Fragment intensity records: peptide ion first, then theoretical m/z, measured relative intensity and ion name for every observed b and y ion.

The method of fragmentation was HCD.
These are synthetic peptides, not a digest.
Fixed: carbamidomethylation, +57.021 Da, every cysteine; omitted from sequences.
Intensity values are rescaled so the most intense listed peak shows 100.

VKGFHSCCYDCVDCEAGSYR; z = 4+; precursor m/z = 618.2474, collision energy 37
-----
• 482.236 — 100 y4
• 553.273 — 100 y5
• 682.315 — 40 y6
• 842.346 — 37 y7
• 175.119 — 37 y1
• 627.755 — 37 b10^2
• 957.373 — 28 y8
• 707.771 — 20 b11^2
• 569.319 — 20 b5
• 488.710 — 15 b8^2
• 1254.503 — 13 b10
• 338.182 — 13 y2
• 570.242 — 11 b9^2
• 425.214 — 8 y3
• 228.171 — 7 b2
-----

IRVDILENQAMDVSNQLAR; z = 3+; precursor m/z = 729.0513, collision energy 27
-----
• 688.374 — 100 y6
• 902.469 — 78 y8
• 1033.510 — 70 y9
• 710.456 — 47 b6
• 576.822 — 43 b10^2
• 839.499 — 43 b7
• 541.304 — 42 b9^2
• 787.442 — 41 y7
• 1104.547 — 34 y10
• 597.372 — 30 b5
• 601.342 — 27 y5
• 175.119 — 23 y1
• 1152.637 — 21 b10
• 953.541 — 18 b8
• 699.856 — 18 b12^2
• 487.299 — 17 y4
• 1081.600 — 15 b9
• 484.288 — 12 b4
• 246.156 — 12 y2
• 970.499 — 12 b17^2
• 1398.705 — 8 b12
• 477.274 — 8 b8^2
• 517.258 — 7 y9^2
• 359.240 — 7 y3
• 420.253 — 7 b7^2
• 851.433 — 5 y15^2
-----

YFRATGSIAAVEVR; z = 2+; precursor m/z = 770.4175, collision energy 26
-----
• 274.187 — 100 y2
• 1266.648 — 45 b12
• 175.119 — 35 y1
• 1073.595 — 16 y11
• 569.306 — 15 b11^2
• 467.240 — 14 b3
• 1002.558 — 10 y10
• 901.510 — 9 y9
• 615.352 — 7 y12^2
• 1365.716 — 7 b13
• 757.457 — 6 y7
• 1038.537 — 6 b10
• 403.230 — 5 y3
• 967.500 — 4 b9
• 484.253 — 4 b9^2
• 311.139 — 4 b2
• 1137.605 — 4 b11
• 644.373 — 4 y6
• 783.378 — 4 b7
• 633.828 — 4 b12^2
-----

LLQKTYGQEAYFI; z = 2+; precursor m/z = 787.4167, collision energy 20
-----
• 279.170 — 100 y2
• 1295.663 — 84 b11
• 648.335 — 63 b11^2
• 566.803 — 57 b10^2
• 1132.600 — 52 b10
• 721.869 — 37 b12^2
• 442.234 — 17 y3
• 674.333 — 16 y11^2
• 1061.563 — 14 b9
• 531.285 — 12 b9^2
• 747.440 — 12 b6
• 932.520 — 11 b8
• 355.234 — 11 b3
• 227.175 — 10 b2
• 1347.658 — 9 y11
• 1219.599 — 8 y10
• 770.372 — 7 y6
• 642.313 — 7 y5
• 513.271 — 6 y4
• 1442.731 — 6 b12
• 483.329 — 6 b4
• 804.461 — 5 b7
• 990.457 — 5 y8
• 584.377 — 5 b5
• 827.393 — 4 y7
• 1091.504 — 2 y9
-----

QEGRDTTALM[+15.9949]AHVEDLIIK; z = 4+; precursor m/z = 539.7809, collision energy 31
-----
• 147.113 — 100 y1
• 260.197 — 73 y2
• 649.363 — 71 y11^2
• 684.881 — 66 y12^2
• 592.821 — 46 y10^2
• 829.503 — 39 y7
• 730.435 — 37 y6
• 483.785 — 33 y8^2
• 633.672 — 32 y17^3
• 486.365 — 22 y4
• 835.876 — 20 b15^2
• 966.562 — 19 y8
• 1037.599 — 16 y9
• 676.686 — 16 y18^3
• 735.405 — 13 y13^2
• 601.392 — 12 y5
• 892.418 — 11 b16^2
• 433.244 — 11 y11^3
• 373.281 — 10 y3
• 560.259 — 4 b10^2
-----

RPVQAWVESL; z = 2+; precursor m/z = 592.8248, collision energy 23
-----
• 966.516 — 100 b8
• 837.473 — 77 b7
• 219.134 — 74 y2
• 738.405 — 41 b6
• 483.761 — 39 b8^2
• 527.277 — 34 b9^2
• 419.240 — 25 b7^2
• 132.102 — 23 y1
• 1053.548 — 21 b9
• 348.177 — 18 y3
• 369.706 — 13 b6^2
• 552.325 — 9 b5
• 447.245 — 4 y4
• 481.288 — 4 b4
-----

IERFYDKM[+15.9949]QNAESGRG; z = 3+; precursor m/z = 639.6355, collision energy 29
-----
• 690.317 — 100 y7
• 818.375 — 98 y8
• 576.274 — 98 y6
• 824.394 — 82 b6
• 952.489 — 79 b7
• 505.237 — 65 y5
• 376.194 — 55 y4
• 614.295 — 27 b9^2
• 709.367 — 25 b5
• 483.209 — 20 y9^2
• 476.748 — 18 b7^2
• 399.235 — 17 b3
• 550.266 — 14 b8^2
• 547.256 — 13 y10^2
• 965.411 — 12 y9
-----